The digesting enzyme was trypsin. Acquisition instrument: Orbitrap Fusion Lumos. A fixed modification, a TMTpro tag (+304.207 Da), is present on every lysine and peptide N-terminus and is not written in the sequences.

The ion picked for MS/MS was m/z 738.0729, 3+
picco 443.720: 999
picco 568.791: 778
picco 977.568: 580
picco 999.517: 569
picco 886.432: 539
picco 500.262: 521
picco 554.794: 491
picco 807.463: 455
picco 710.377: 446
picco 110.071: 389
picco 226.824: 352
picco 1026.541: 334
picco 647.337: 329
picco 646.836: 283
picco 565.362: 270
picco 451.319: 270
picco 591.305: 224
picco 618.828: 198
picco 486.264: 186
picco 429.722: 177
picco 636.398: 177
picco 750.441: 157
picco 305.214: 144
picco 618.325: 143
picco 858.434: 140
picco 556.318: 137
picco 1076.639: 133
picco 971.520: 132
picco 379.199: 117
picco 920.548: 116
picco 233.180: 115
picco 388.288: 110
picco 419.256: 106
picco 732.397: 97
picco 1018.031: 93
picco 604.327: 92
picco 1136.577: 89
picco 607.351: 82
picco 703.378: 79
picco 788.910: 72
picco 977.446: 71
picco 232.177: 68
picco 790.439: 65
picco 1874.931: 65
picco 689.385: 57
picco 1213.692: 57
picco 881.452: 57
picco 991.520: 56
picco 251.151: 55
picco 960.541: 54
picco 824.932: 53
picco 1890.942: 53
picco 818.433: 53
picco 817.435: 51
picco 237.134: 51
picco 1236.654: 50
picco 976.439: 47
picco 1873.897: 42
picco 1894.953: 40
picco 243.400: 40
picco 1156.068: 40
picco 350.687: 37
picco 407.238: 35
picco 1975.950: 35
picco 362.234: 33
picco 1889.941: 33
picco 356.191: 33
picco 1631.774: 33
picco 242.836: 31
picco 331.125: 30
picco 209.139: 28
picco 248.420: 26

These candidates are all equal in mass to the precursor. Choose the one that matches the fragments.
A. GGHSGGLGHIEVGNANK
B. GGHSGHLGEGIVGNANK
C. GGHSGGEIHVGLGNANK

Best fit: C

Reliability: secure, 99%
Fragment assignments:
- immonium H, 110.071
- HV-CO internal, 209.139
- HV internal, 237.134
- IH internal, 251.151
- whole tag, 305.214
- SGGE internal, 331.125
- b5 2+, 350.687
- LGNA internal, 356.191
- b1, 362.234
- b6 2+, 379.199
- IHVG internal, 407.238
- b2, 419.256
- b7 2+, 443.720
- y1, 451.319
- b8 2+, 500.262
- b3, 556.318
- y2, 565.362
- b9 2+, 568.791
- y9 2+, 607.351
- b10 2+, 618.325
- b10 2+ M+1, 618.828
- y3, 636.398
- b11 2+, 646.836
- b11 2+ M+1, 647.337
- b12 2+, 703.378
- precursor-NH3 3+, 732.397
- y4, 750.441
- b14 2+, 788.910
- y5-NH3, 790.439
- y5, 807.463
- a7, 858.434
- b16 2+, 881.452
- b7, 886.432
- y6, 920.548
- y7-NH3, 960.541
- a8, 971.520
- y7, 977.568
- b8, 999.517
- y8, 1076.639
- b9, 1136.577
- y9, 1213.692